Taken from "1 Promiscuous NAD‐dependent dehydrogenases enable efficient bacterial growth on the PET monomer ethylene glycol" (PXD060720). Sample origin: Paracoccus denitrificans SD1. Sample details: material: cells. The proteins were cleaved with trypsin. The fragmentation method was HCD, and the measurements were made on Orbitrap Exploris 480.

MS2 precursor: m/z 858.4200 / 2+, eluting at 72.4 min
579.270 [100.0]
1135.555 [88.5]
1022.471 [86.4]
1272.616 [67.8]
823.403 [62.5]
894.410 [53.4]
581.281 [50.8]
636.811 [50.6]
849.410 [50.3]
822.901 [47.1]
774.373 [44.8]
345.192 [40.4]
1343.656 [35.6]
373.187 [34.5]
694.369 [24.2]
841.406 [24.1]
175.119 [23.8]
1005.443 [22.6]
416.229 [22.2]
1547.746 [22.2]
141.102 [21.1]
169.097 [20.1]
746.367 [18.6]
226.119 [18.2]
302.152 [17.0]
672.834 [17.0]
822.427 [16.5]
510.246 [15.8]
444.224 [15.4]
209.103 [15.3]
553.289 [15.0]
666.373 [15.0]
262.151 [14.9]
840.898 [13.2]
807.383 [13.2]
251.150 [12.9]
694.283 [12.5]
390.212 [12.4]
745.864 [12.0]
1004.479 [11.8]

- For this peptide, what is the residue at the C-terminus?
  R, that is, arginine.

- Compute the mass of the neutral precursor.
  1714.825 Da, which is the difference m/z − 1.00728 multiplied by 2.

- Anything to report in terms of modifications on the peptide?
  Negative.

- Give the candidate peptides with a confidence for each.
  1) APGFAHLQSIDWMSR, probability 99%

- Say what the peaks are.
  579.270 y4+, 1135.555 y9+, 1022.471 y8+, 1272.616 y10+, 823.403 y14++ 13C, 894.410 y7+, 581.281 b6+, 636.811 y10++, 849.410 parent-H2O++, 822.901 y14++, 774.373 y13++, 345.192 a4+, 1343.656 y11+, 373.187 b4+, 694.369 b7+, 175.119 y1+, 1005.443 y8-NH3+, 416.229 a5+, 1547.746 y13+, 141.102 a2+, 169.097 b2+, 746.367 y12++ 13C, 226.119 b3+, 302.152 internal PGF, 822.427 b8+, 510.246 internal PGFAH, 444.224 b5+, 209.103 internal AH, 553.289 a6+, 666.373 a7+, 262.151 y2+, 807.383 y6+, 251.150 internal HL, 745.864 y12++

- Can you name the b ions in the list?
  b2, b3, b4, b5, b6, b7 and b8.